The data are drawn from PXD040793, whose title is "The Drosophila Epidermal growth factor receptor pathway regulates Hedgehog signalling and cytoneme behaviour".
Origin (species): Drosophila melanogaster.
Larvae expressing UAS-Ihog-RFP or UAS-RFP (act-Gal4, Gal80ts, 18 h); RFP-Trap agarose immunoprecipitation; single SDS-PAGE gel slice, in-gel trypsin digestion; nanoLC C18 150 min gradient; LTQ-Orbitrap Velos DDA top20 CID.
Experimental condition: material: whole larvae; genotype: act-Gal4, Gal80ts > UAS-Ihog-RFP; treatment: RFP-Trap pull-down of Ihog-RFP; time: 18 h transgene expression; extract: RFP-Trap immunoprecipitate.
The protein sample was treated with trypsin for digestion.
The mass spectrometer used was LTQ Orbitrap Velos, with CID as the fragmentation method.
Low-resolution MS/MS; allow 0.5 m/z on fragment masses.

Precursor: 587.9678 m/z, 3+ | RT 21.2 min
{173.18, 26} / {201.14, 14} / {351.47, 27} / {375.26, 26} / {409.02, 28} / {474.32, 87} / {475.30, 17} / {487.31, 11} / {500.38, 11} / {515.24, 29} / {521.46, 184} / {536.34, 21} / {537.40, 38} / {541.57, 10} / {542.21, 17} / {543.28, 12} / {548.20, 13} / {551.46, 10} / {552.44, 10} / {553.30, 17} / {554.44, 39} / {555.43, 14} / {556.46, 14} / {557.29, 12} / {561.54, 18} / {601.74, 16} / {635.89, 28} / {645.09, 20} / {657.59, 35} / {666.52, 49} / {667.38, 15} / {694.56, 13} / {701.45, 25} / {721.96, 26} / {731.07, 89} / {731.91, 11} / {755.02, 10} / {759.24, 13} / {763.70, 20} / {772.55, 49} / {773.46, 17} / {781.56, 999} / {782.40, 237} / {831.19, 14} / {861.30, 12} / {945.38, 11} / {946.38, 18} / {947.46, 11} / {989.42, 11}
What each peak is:
* 375.26 = y3 +AER
* 474.32 = y4 +V
* 701.45 = y6 +KV
* 351.47 = y6++
* 537.40 = y9++ +KED
* 666.52 = y11++ +EE
* 731.07 = y12++ +E
* 781.56 = y13++ +T
* 521.46 = y13+++
* 554.44 = y14+++ +V
* 645.09 = b11++
* 657.59 = y11-H2O++
* 772.55 = y13-H2O++
* 635.89 = b11-H2O++
* 173.18 = a2
* 475.30 = y4 iso1
Candidate: TVTEEEKEDKVVAER
ID confidence: high
Modified residues: none; Formula: C73H124N20O30; Calculated monoisotopic mass: 1760.8792 Da; Intensity explained: 71%; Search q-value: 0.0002; Protein: Staphylococcal nuclease domain-containing protein 1 (Tudor-SN, Q9W0S7); Measured neutral mass: 1760.882 Da; Order not shown by the fragments: K7-D9, K10-V11, A13-R15